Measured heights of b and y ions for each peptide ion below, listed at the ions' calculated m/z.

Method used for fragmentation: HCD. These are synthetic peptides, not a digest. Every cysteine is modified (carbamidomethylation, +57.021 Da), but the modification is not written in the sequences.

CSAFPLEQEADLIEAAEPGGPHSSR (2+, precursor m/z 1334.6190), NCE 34
picco 175.119 int. 306 "y(1)+"
picco 319.107 int. 667 "b(3)+"
picco 794.390 int. 1000 "y(8)+"
picco 923.433 int. 194 "y(9)+"
picco 1065.507 int. 346 "y(11)+"

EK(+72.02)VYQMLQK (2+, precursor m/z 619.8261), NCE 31
picco 147.113 int. 403 "y(1)+"
picco 275.171 int. 158 "y(2)+"
picco 330.166 int. 379 "b(2)+"
picco 388.255 int. 195 "y(3)+"
picco 426.202 int. 8 "b(6)++"
picco 429.234 int. 132 "b(3)+"
picco 455.247 int. 82 "y(7)++"
picco 519.296 int. 395 "y(4)+"
picco 555.305 int. 101 "y(8)++"
picco 647.354 int. 315 "y(5)+"
picco 810.418 int. 1000 "y(6)+"
picco 851.397 int. 80 "b(6)+"
picco 909.486 int. 383 "y(7)+"

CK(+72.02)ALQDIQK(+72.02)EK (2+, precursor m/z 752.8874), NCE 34
picco 147.113 int. 1000 "y(1)+"
picco 276.155 int. 281 "y(2)+"
picco 476.271 int. 444 "y(3)+"
picco 604.330 int. 457 "y(4)+"
picco 717.414 int. 208 "y(5)+"
picco 832.441 int. 461 "y(6)+"
picco 1073.584 int. 524 "y(8)+"
picco 1144.621 int. 806 "y(9)+"
picco 1229.620 int. 277 "b(9)+"

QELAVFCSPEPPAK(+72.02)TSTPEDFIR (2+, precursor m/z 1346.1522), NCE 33
picco 175.119 int. 654 "y(1)+"
picco 258.108 int. 686 "b(2)+"
picco 288.203 int. 148 "y(2)+"
picco 371.193 int. 583 "b(3)+"
picco 435.271 int. 435 "y(3)+"
picco 442.230 int. 650 "b(4)+"
picco 541.298 int. 248 "b(5)+"
picco 550.298 int. 294 "y(4)+"
picco 765.894 int. 494 "y(13)++"
picco 776.394 int. 555 "y(6)+"
picco 964.473 int. 241 "y(8)+"
picco 1065.521 int. 417 "y(9)+"
picco 1433.727 int. 211 "y(12)+"
picco 1530.780 int. 1000 "y(13)+"
picco 1756.875 int. 362 "y(15)+"
picco 1814.863 int. 660 "b(16)+"

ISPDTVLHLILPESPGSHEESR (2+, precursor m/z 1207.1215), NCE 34
picco 175.119 int. 91 "y(1)+"
picco 201.123 int. 47 "b(2)+"
picco 262.151 int. 79 "y(2)+"
picco 391.194 int. 48 "y(3)+"
picco 413.203 int. 102 "b(4)+"
picco 613.319 int. 141 "b(6)+"
picco 657.295 int. 31 "y(5)+"
picco 726.403 int. 52 "b(7)+"
picco 835.462 int. 122 "b(16)++"
picco 863.462 int. 303 "b(8)+"
picco 898.401 int. 104 "y(8)+"
picco 976.546 int. 392 "b(9)+"
picco 985.433 int. 144 "y(9)+"
picco 1089.630 int. 200 "b(10)+"
picco 1107.063 int. 50 "y(20)++"
picco 1114.476 int. 69 "y(10)+"
picco 1150.579 int. 38 "y(21)++"
picco 1202.714 int. 164 "b(11)+"
picco 1211.529 int. 1000 "y(11)+"
picco 1324.613 int. 401 "y(12)+"
picco 1437.697 int. 413 "y(13)+"
picco 1550.781 int. 265 "y(14)+"
picco 1687.840 int. 219 "y(15)+"
picco 1800.924 int. 74 "y(16)+"